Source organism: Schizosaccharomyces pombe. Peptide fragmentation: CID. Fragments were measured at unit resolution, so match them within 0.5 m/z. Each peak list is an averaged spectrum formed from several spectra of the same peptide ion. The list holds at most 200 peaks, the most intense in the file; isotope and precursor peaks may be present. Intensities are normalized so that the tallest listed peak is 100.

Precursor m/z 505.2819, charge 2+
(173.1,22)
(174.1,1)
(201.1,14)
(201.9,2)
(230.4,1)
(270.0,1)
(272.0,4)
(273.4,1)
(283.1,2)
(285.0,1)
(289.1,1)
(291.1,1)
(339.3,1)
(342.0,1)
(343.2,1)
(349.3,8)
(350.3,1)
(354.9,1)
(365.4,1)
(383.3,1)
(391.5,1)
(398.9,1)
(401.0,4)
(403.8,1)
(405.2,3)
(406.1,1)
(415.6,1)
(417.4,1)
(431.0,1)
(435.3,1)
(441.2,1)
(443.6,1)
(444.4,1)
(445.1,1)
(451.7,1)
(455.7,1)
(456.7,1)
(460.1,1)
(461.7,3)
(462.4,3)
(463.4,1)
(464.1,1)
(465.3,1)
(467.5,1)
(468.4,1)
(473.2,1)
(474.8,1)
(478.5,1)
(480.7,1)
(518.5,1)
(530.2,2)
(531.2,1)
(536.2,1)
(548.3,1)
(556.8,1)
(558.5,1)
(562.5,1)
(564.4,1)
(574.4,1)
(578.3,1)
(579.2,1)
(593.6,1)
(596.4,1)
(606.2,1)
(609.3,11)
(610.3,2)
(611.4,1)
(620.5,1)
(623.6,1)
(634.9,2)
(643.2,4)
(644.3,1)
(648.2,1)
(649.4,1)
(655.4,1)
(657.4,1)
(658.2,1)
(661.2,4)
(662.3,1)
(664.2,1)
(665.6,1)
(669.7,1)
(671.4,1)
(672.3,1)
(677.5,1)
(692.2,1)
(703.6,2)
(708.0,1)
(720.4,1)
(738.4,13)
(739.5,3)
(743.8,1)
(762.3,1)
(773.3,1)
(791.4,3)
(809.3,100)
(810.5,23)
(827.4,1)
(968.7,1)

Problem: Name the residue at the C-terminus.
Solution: Lysine, i.e. K.

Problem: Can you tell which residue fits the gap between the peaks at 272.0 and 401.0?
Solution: The separation is 129.0, consistent with glutamate (E) at residue mass 129.0.

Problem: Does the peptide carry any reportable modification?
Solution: No modification to report.

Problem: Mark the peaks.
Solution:
- 349.3: y3 +TTK
- 609.3: y5 +FL
- 738.4: y6 +E
- 809.3: y7 +A
- 405.2: y7++
- 461.7: y8++ +I
- 201.1: b2 +SI
- 272.0: b3 +A
- 401.0: b4 +E
- 661.2: b6 +FL
- 791.4: y7-H2O
- 530.2: b5-H2O
- 643.2: b6-H2O
- 173.1: a2
- 350.3: y3 isotope
- 531.2: b5-H2O isotope
- 610.3: y5 isotope
- 644.3: b6-H2O isotope
- 662.3: b6 isotope
- 739.5: y6 isotope

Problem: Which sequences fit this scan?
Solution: SIAEFLTTK - high, 99%

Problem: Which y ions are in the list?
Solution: y3, y5, y6, y7 and y8.